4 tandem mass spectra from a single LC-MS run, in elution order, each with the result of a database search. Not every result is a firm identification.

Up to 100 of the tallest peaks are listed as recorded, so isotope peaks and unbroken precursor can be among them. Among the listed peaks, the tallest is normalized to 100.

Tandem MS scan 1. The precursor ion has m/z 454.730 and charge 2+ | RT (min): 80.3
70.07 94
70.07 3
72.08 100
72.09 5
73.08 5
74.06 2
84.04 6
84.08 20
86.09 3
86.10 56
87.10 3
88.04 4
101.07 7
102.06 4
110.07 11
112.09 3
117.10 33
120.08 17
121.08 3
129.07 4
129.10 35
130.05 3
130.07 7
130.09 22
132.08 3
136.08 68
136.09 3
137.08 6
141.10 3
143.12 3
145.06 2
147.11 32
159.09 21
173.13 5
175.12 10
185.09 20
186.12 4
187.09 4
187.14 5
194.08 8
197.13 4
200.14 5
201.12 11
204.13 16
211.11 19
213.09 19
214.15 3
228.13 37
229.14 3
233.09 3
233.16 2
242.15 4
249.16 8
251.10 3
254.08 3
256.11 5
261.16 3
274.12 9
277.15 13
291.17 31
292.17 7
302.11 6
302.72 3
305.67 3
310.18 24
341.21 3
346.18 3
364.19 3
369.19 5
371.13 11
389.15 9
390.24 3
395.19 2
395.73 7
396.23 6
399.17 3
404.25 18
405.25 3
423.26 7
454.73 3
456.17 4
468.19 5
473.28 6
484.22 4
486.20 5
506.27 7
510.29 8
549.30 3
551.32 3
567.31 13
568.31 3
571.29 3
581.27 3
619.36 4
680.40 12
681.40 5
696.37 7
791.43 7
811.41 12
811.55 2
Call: PDWSLYK (near certain)
PTMs: none | Elemental formula: C44H61N9O12
Fragment annotation: 70.07 P immonium, 84.08 K-17 immonium, 86.10 L/I immonium, 87.10 L/I immonium 13C, 88.04 D immonium, 129.10 y1-18, 130.09 y1-17, 136.08 Y immonium, 137.08 Y immonium 13C, 147.11 y1, 159.09 W immonium, 185.09 a2, 213.09 b2, 292.17 y2-18, 310.18 y2, 346.18 internal SLY-18, 364.19 internal SLY, 371.13 internal DWS-18, 389.15 internal DWS, 399.17 b3, 423.26 y3, 454.73 precursor^2, 468.19 b4-18, 486.20 b4, 510.29 y4, 581.27 b5-18, 696.37 y5, 811.41 y6

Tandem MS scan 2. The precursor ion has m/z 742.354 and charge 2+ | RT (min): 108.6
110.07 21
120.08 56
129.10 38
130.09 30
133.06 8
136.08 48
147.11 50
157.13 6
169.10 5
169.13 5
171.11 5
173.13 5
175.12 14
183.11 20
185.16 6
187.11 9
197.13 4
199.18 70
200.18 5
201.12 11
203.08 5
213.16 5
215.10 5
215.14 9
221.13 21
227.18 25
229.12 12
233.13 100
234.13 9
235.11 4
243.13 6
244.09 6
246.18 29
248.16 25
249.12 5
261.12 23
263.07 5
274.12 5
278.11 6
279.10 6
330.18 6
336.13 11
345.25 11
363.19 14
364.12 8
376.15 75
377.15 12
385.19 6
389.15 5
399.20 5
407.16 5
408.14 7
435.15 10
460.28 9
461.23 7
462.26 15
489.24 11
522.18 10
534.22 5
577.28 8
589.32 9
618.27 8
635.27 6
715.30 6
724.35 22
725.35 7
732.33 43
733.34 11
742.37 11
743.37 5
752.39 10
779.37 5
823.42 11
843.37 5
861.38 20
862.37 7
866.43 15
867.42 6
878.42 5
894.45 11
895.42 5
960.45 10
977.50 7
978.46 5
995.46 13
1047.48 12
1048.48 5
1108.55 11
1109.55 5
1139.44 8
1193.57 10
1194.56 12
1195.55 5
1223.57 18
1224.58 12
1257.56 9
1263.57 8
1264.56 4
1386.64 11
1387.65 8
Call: PYDLENYEDVVK (near certain)
PTMs: none | Elemental formula: C67H98N14O24
Fragment annotation: 129.10 y1-18, 130.09 y1-17, 136.08 Y immonium, 147.11 y1, 187.11 internal DV-28, 201.12 internal DL-28, 215.10 internal DV, 215.14 internal LE-28, 229.12 internal DL, 233.13 a2, 234.13 a2 13C, 243.13 internal LE, 244.09 internal EN, 246.18 y2, 261.12 b2, 278.11 internal NY, 279.10 internal YD, 345.25 y3, 376.15 b3, 377.15 b3 13C, 389.15 internal ENY-18, 407.16 internal ENY, 408.14 internal YED, 460.28 y4, 489.24 b4, 522.18 internal NYED, 589.32 y5, 618.27 b5, 715.30 b6-17, 732.33 b6, 752.39 y6, 866.43 y7, 867.42 y7 13C, 978.46 y8-17, 995.46 y8, 1108.55 y9, 1109.55 y9 13C, 1139.44 b9, 1223.57 y10, 1224.58 y10 13C, 1386.64 y11

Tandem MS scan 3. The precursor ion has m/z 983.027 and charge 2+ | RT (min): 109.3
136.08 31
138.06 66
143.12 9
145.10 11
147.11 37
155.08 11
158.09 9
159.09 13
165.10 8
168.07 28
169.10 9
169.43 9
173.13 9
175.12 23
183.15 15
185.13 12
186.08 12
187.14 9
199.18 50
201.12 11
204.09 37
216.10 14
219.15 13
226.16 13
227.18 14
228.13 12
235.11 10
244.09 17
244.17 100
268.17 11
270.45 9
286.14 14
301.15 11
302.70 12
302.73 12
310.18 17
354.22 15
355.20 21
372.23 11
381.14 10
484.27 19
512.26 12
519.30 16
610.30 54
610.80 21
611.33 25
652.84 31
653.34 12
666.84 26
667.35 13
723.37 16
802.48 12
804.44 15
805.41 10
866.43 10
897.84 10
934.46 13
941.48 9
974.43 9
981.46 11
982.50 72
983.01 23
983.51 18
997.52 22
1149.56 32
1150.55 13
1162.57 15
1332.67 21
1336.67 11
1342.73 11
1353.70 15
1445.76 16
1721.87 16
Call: FVQHVGHEIDGLIFQPK at M+1 (near certain)
PTMs: none | Elemental formula: C92H138N24O24
Fragment annotation: 147.11 y1, 219.15 a2, 226.16 y2-18, 244.17 y2, 286.14 internal IDG, 354.22 y3-18, 355.20 y3-17, 372.23 y3, 484.27 a4, 512.26 b4, 519.30 y4, 610.30 b11^2, 610.80 b11^2 13C, 611.33 b5, 666.84 b12^2, 723.37 b13^2, 802.48 y7, 805.41 b7, 934.46 b8, 1162.57 b10, 1332.67 b12, 1353.70 y12, 1445.76 b13

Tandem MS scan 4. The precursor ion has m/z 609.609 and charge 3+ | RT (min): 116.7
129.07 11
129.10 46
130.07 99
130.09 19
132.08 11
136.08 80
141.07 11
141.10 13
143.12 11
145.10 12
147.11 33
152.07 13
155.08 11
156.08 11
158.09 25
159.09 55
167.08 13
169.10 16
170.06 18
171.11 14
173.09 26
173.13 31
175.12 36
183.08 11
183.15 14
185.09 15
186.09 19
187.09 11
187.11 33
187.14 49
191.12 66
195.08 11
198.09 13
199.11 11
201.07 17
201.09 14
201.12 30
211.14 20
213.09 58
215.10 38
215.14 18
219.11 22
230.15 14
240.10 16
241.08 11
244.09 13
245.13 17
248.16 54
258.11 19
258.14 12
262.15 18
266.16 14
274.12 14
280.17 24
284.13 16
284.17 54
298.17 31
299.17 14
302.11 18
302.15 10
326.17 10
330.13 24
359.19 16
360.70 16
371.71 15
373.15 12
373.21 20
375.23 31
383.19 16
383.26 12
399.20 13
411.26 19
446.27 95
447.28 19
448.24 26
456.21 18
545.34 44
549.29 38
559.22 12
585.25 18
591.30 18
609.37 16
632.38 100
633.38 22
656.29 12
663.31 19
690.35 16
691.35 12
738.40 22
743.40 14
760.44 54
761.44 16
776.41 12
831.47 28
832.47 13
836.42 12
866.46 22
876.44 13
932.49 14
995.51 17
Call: VDDWAAETATW[+31.9898]TAETK (long shot); else VDDW[+31.9898]AAETATWTAETK (long shot)
Too few site-determining ions to place the modification firmly.
Fragment annotation, assuming the first: 129.10 y1-18, 130.09 y1-17, 147.11 y1, 159.09 W immonium, 187.11 a2, 215.10 b2, 230.15 y2-18, 248.16 y2, 330.13 b3, 359.19 y3-18, 448.24 y4, 549.29 y5

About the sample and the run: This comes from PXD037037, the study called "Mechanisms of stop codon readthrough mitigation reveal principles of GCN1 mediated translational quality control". Organisms in this study: Caenorhabditis elegans and Homo sapiens. Proteins were subjected to digestion with trypsin. How were the spectra acquired? On Q Exactive HF, using HCD.